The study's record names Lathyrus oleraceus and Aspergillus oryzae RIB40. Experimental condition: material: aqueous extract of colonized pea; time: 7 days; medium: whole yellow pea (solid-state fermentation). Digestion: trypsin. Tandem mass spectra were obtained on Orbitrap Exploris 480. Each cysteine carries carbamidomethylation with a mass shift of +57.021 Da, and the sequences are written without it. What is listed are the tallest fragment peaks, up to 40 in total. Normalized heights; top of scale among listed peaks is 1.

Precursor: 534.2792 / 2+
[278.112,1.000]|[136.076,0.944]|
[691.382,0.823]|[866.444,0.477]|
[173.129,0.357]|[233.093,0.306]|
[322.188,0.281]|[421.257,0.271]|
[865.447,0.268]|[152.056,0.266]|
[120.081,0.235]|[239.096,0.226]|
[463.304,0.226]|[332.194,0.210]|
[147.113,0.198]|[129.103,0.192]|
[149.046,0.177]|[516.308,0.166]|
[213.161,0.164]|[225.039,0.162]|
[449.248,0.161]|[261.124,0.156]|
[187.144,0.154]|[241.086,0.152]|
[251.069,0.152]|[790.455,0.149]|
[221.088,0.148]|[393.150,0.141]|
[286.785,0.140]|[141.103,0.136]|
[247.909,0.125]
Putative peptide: YNVPYVANK
Confidence in the match: very high
Modified residues: none
Calculated monoisotopic mass: 1066.5447 Da
Error: -0.8 ppm
Intensity explained: 41%
Backbone bonds with an ion: 4 of 8
Matched peaks:
278.112: b2
136.076: Y immonium
691.382: y6
332.194: y3
147.113: y1
129.103: y1-18
790.455: y7